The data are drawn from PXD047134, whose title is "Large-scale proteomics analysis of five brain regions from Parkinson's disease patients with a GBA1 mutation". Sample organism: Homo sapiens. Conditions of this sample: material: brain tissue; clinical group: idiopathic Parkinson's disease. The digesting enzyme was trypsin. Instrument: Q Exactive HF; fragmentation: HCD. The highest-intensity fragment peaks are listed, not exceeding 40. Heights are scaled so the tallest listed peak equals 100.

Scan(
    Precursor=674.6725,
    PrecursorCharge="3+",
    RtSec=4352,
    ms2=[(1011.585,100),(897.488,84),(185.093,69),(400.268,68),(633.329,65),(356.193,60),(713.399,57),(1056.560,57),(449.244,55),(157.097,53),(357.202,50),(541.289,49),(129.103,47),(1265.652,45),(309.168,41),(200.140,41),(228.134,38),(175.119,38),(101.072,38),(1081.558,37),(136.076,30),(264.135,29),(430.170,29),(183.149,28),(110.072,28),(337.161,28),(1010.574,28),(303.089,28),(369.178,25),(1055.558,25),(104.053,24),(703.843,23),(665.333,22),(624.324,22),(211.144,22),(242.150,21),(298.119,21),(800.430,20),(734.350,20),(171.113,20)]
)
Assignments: 104.053 M immonium, 175.119 y1, 357.202 y6^2+, 369.178 internal PSPS, 400.268 y3, 449.244 y8^2+, 541.289 y10^2+, 624.324 y12-H2O^2+, 633.329 y12^2+, 713.399 y6, 800.430 y7, 897.488 y8, 1081.558 y10, 1265.652 y12
Peptide: MGPSSSPIPSPSPSPTDPKR (probable, 90%)
Mods: none | Chemical formula: C86H140N24O30S | Matched intensity: 40% | Bond coverage: 7 of 19